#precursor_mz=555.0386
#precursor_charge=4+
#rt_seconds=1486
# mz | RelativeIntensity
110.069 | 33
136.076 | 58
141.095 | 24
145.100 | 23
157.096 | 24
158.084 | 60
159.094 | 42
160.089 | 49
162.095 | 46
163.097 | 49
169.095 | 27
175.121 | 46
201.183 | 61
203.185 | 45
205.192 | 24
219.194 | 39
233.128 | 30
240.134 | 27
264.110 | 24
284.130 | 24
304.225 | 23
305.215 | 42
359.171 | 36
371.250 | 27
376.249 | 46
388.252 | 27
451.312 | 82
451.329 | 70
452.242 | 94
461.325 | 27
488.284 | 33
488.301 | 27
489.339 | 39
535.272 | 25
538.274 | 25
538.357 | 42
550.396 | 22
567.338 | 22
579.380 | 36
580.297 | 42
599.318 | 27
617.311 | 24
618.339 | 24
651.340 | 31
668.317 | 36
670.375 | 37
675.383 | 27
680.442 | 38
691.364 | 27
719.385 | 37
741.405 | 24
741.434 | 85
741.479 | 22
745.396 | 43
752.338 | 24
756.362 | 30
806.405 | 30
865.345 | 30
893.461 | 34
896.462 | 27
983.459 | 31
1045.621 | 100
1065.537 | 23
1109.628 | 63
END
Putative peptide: (+304.21)-M(+15.99)SESLDTADPAVTGAK(+304.21)
Confidence: highly likely
Chemical formula: C79[13C]14H157N23[15N]2O34S | Calculated monoisotopic mass: 2216.1456 Da | Cleavages seen: 6 of 15 | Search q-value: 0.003 | Species: Felis catus | Stretches of unproven order: S2-E3, S4-D6, A8-T13, G14-A15
What each peak is:
451.31: y1
579.38: y3
567.34: y9^2
452.24: b1
668.32: b3
983.46: b6

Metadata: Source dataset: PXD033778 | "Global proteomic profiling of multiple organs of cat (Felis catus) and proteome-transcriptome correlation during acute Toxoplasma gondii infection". Taxon: Felis catus. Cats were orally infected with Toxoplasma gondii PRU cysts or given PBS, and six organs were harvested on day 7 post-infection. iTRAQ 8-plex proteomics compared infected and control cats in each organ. The sample: time: 7 days post-infection. The protein sample was treated with trypsin for digestion. Measured on TripleTOF 5600.